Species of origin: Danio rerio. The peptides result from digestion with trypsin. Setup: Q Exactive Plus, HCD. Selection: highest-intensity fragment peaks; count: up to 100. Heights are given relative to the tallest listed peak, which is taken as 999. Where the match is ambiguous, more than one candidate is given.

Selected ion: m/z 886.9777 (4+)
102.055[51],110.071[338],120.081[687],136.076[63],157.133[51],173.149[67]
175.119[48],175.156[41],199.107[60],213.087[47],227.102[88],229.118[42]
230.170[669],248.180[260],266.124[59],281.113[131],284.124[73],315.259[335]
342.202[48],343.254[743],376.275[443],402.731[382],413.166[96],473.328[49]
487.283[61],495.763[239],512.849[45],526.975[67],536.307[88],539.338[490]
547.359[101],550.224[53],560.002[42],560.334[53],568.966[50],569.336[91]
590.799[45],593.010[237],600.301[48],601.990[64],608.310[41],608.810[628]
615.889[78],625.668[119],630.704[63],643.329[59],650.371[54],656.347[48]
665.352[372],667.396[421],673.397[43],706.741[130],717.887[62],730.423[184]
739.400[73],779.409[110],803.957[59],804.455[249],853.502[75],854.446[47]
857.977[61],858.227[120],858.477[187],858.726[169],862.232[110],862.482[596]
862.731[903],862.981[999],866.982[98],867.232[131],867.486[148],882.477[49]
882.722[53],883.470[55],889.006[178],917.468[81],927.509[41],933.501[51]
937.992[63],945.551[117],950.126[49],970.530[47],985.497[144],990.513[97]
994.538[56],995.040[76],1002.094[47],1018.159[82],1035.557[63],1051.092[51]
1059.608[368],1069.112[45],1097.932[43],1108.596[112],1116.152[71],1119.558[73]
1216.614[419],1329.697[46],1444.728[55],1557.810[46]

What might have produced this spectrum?
* [TMT6plex]-IPLNK[TMT6plex]S[Phospho]HNDFVAILDLPEGEHQYK[TMT6plex] (0.99)

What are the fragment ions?
862.981 [prec-H3PO4++++ M+2], 862.731 [prec-H3PO4++++ M+1], 343.254 [b1], 120.081 [Imm-F], 230.170 [cleaved tag], 608.810 [y8++], 862.482 [prec-H3PO4++++], 539.338 [y2], 376.275 [y1], 667.396 [y3], 1216.614 [y8], 402.731 [y4++], 665.352 [y9++], 1059.608 [b15-H3PO4++], 110.071 [Imm-H], 315.259 [a1], 804.455 [y4], 495.763 [y6++], 730.423 [b9-H3PO4++], 889.006 [b12-H3PO4++], 625.668 [b12+++], 945.551 [b13-H3PO4++], 1108.596 [b15++], 779.409 [b9++], 547.359 [b6-H3PO4++], 990.513 [y6], 413.166 [internal PEGE], 227.102 [internal PE], 615.889 [b7-H3PO4++], 995.040 [b13++ M+1], 284.124 [internal PEG], 739.400 [b15+++], 1119.558 [y7], 1116.152 [b16-H3PO4++], 601.990 [b11+++], 937.992 [b12++], 136.076 [Imm-Y], 199.107 [internal PE-CO], 803.957 [b10-H3PO4++], 266.124 [internal HQ], 994.538 [b13++], 1444.728 [y10], 650.371 [y3-NH3], 882.722 [prec-NH3++++], 550.224 [internal PEGEH], 102.055 [Imm-E], 933.501 [y5], 1051.092 [b14++], 568.966 [b10+++], 882.477 [prec-H2O++++], 600.301 [y8-NH3++], 342.202 [internal ILD], 656.347 [y9-H2O++], 1002.094 [b14-H3PO4++], 1329.697 [y9], 1557.810 [b9], 512.849 [b5++], 229.118 [internal LD]